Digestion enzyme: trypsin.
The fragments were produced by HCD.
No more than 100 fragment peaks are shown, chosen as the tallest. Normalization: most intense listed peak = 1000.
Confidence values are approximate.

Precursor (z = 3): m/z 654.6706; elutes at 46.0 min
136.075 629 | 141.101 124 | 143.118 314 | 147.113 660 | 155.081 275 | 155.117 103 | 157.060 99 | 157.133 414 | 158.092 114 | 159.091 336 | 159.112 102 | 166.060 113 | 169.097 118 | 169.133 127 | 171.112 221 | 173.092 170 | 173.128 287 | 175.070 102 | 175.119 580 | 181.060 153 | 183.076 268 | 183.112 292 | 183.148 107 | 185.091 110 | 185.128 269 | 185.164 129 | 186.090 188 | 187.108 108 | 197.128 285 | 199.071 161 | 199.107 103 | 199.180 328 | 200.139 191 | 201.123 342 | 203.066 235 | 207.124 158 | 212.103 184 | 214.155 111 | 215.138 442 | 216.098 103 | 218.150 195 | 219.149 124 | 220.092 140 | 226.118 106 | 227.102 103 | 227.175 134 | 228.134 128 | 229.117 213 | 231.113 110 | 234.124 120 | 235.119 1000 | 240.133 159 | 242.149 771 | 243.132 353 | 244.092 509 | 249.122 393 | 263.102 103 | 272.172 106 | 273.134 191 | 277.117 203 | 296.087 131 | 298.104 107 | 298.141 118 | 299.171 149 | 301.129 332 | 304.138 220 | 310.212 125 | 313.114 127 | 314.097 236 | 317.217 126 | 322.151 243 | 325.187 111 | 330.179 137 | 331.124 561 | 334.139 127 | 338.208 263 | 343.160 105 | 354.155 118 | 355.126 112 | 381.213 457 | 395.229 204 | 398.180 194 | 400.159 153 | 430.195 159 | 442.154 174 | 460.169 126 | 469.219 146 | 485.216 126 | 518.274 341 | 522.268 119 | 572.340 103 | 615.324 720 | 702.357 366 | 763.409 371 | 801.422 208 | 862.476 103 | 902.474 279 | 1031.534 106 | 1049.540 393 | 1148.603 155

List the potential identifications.
#1 AGILESDQVFTVSPHYAK (confidence 0.99)

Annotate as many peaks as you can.
136.075 = imm Y, 147.113 = y1, 200.139 = y2-18, 201.123 = y2-17, 214.155 = a3, 218.150 = y2, 242.149 = b3, 304.138 = int SPH-18, 313.114 = int SDQ-18, 322.151 = int SPH, 331.124 = int SDQ, 343.160 = int DQV, 381.213 = y3, 398.180 = int PHY, 430.195 = int SDQV, 460.169 = int ESDQ, 469.219 = int PHYA, 485.216 = int SPHY, 518.274 = y4, 615.324 = y5, 702.357 = y6, 801.422 = y7, 902.474 = y8, 1031.534 = y9-18, 1049.540 = y9, 1148.603 = y10

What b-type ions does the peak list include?
b3.

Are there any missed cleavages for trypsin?
No, none.

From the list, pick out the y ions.
y1, y2, y3, y4, y5, y6, y7, y8, y9 and y10.

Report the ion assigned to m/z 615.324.
What appears at m/z 615.324 is y5, namely the last 5 residues (PHYAK), charge 1+.